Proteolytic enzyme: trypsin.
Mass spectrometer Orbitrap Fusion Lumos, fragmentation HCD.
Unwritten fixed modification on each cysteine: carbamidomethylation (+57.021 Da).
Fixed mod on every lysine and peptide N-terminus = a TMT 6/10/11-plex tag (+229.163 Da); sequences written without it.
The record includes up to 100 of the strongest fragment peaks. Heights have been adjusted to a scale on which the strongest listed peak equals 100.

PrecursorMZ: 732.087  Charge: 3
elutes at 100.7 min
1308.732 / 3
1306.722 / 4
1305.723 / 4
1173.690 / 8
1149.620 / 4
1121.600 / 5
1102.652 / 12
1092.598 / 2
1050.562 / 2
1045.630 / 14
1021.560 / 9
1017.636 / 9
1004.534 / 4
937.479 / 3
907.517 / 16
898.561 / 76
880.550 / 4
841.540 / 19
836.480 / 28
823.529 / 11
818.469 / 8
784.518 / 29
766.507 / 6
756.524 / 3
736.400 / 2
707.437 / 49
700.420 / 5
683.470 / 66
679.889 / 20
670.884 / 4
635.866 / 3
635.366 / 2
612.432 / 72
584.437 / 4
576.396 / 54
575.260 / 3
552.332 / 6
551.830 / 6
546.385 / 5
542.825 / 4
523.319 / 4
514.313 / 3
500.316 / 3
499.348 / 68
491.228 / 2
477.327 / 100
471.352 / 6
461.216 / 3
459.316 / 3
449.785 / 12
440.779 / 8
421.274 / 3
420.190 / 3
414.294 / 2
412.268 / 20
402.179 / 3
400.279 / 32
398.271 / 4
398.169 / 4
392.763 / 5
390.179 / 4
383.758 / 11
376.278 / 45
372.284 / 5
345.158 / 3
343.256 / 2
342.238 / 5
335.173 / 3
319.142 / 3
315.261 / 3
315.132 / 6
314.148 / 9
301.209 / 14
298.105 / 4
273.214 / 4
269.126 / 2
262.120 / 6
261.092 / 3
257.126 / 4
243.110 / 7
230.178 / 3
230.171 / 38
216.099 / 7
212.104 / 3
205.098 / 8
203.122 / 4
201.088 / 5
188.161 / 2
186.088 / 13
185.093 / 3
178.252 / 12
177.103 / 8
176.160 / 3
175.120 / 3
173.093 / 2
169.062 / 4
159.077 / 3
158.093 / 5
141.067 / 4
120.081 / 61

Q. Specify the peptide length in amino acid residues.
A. A total of 18 residues.

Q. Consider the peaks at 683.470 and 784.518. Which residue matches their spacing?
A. The spacing of 101.048 matches threonine (T), whose residue mass is 101.048.

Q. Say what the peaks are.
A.
mz,ion
376.278,y(1) +K
477.327,y(2) +T
576.396,y(3) +V
707.437,y(4) +M
836.480,y(5) +E
907.517,y(6) +A
1021.560,y(7) +N
1092.598,y(8) +A
1149.620,y(9) +G
301.209,b(1) +A
400.279,b(2) +V
499.348,b(3) +V
612.432,b(4) +L
683.470,b(5) +A
784.518,b(6) +T
841.540,b(7) +G
898.561,b(8) +G
1045.630,b(9) +F
1102.652,b(10) +G
1173.690,b(11) +A
459.316,y(2)-H2O
818.469,y(5)-H2O
1004.534,y(7)-NH3
766.507,b(6)-H2O
823.529,b(7)-H2O
880.550,b(8)-H2O
273.214,a(1)
372.284,a(2)
471.352,a(3)
584.437,a(4)
756.524,a(6)
1017.636,a(9)
141.067,internal TG-H2O
158.093,internal AN-CO
159.077,internal TG
173.093,internal AT
177.103,internal GF-CO
186.088,internal AN
201.088,internal AE
205.098,internal GF
216.099,internal TGG
243.110,internal GAN
257.126,internal ANA
261.092,internal EM
262.120,internal GGF
314.148,internal GANA
315.132,internal NAE
319.142,internal GGFG
390.179,internal FGAN
120.081,imm. F
230.171,intact tag

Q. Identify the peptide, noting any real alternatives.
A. AVVLATGGFGANAEMVTK [99%]